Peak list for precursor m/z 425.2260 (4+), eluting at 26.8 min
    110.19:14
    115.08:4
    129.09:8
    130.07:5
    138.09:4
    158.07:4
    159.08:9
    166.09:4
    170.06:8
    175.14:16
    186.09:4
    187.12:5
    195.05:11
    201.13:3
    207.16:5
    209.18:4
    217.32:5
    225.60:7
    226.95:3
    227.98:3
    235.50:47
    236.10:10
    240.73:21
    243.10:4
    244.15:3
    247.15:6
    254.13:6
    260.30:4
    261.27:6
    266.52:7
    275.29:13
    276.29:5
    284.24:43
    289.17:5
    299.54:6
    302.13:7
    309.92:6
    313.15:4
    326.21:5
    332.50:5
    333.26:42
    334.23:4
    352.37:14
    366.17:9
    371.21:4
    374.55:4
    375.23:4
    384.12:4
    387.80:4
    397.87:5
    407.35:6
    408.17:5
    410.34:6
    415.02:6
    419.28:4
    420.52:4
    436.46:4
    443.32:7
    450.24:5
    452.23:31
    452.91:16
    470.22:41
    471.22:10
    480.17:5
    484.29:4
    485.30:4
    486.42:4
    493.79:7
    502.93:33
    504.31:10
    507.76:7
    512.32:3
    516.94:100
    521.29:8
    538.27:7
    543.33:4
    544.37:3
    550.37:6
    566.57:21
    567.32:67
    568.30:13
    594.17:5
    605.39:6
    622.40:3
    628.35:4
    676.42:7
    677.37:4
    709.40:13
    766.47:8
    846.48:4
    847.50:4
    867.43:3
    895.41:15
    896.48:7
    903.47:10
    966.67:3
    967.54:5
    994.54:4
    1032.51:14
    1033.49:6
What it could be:
1. HGVRAPLDGEVPHGTR - 99%
Precursor error: -0.5 ppm
Explained intensity: 51%
Protein: Histidine-type phosphatase (N4G62_03905, A0ABU5LN83)
Protein positions: 46-61
Precursor neutral mass: 1696.875 Da
Residues the ladder does not order: H1-G2, V3-R4, P6-L7, G14-T15
Peak assignments: 175.14 -> y1 +R; 333.26 -> y3 +GT; 470.22 -> y4 +H; 235.50 -> y4^2+; 567.32 -> y5 +P; 284.24 -> y5^2+; 967.54 -> y9; 484.29 -> y9^2+; 195.05 -> b2 +HG; 450.24 -> b4 +VR; 521.29 -> b5 +A; 366.17 -> b7^2+ +PL; 846.48 -> b8 +D; 903.47 -> b9 +G; 452.23 -> b9^2+; 1032.51 -> b10 +E; 516.94 -> b10^2+; 566.57 -> b11^2+ +V; 504.31 -> b5-NH3; 471.22 -> y4 iso1; 568.30 -> y5 iso1; 1033.49 -> b10 iso1

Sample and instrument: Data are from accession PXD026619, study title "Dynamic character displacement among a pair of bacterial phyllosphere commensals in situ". Organisms in this study: Rhizobium sp. Leaf68 and Sphingomonas sp. Leaf257. The proteins were cleaved with trypsin. Fragmentation: HCD; instrument: Orbitrap Fusion. Fragment masses are of low resolution, good to about 0.5 m/z.